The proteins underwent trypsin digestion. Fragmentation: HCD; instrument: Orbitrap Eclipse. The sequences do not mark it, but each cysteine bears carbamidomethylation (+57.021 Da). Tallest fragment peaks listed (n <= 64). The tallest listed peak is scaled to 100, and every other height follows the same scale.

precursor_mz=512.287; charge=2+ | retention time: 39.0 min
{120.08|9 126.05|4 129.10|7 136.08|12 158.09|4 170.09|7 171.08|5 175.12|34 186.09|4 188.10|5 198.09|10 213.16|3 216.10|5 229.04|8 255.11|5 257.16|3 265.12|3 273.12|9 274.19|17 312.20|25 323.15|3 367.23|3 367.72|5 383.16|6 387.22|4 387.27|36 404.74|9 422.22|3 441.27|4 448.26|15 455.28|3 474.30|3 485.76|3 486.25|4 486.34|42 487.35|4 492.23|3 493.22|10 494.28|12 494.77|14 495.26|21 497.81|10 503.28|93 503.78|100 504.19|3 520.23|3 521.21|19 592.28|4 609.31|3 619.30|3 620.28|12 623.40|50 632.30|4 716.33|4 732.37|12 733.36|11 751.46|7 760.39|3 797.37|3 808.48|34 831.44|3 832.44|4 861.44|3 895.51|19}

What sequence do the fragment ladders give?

Precursor m/z 512.287, charge 2+, neutral mass 1022.559 Da.

y series read C-terminus first; origin at water plus a proton (19.018):
y1 175.12: +156.10 = R
y2 274.19: +99.07 = V
y? 895.51: +621.32 = a gap that this step does not resolve
From the last y ion to the whole peptide (MH+): 128.06 = Q

b ions, from the N-terminus, starting at a proton (1.007):
b2 186.09: +185.08 = a gap, perhaps A + N, or G + Q
b3 323.15: +137.06 = H
b4 422.22: +99.07 = V

Given the precursor mass, the b ion at 186.09 and the y ion at 895.51 break bonds that are 57.03 apart: G
Given the precursor mass, the b ion at 422.22 and the y ion at 274.19 break bonds that are 328.16 apart: a gap that this step does not resolve

Partial sequence: QGHV<gap 328.16>VR.

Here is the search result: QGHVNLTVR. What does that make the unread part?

- NLT: calculated 328.175, observed 328.16
Its calculated mass is 1022.562 Da, and the precursor gives 1022.559.

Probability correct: 0.95
Peak assignments: 158.09 -> a2 | 175.12 -> y1 | 186.09 -> b2 | 257.16 -> y2-NH3 | 274.19 -> y2 | 323.15 -> b3 | 422.22 -> b4 | 448.26 -> y8++ | 503.28 -> precursor-H2O++ | 503.78 -> precursor-NH3++ | 732.37 -> b7-H2O | 733.36 -> b7-NH3 | 831.44 -> b8-H2O | 832.44 -> b8-NH3 | 895.51 -> y8